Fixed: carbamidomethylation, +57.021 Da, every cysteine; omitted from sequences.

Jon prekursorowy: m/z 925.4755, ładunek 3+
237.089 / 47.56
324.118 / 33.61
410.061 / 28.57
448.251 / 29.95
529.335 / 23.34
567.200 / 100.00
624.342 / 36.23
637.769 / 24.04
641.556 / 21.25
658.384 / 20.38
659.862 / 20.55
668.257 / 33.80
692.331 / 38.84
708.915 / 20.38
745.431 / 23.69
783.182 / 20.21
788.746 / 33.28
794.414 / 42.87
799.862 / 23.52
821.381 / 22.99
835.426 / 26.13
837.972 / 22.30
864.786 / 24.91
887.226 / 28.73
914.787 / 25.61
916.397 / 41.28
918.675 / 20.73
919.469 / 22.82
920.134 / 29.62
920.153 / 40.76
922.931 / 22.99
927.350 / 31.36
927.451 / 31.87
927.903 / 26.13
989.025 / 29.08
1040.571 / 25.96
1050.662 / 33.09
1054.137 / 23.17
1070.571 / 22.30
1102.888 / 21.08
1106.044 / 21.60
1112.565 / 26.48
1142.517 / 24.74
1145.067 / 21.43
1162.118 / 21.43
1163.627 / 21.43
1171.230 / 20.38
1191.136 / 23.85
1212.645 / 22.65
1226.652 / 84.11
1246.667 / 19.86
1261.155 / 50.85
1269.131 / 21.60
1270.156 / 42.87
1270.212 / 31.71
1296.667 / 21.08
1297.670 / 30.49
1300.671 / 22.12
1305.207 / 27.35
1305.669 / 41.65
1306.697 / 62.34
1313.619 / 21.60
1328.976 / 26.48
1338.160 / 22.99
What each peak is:
237.089: y2
324.118: y3
567.200: y6
658.384: b12++
668.257: y7
708.915: b13++
919.469: p-H2O+++
989.025: b19-NH3++
1162.118: b22++
1261.155: b25-NH3++
1296.667: b26-NH3++
1305.207: b26++
Sequences that fit:
* LKPAFIKPYGTVTAANSSFLTDGASAM(ox) | good
Formula: C125H196N30O39S
Calculated mass: 2773.3997 Da
Precursor error: +1.8 ppm
Share of listed intensity explained: 22%
Cleavages seen: 8 of 26
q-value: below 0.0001
Observed mass: 2773.405 Da
Order not shown by the fragments: L1-V12, A14-L20, G23-A24

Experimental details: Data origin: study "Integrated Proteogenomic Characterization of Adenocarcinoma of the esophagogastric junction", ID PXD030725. Origin (species): Homo sapiens. Experimental condition: material: esophagogastric junction tissue. The peptides come from proteins digested with trypsin. For these measurements the instrument was autoflex.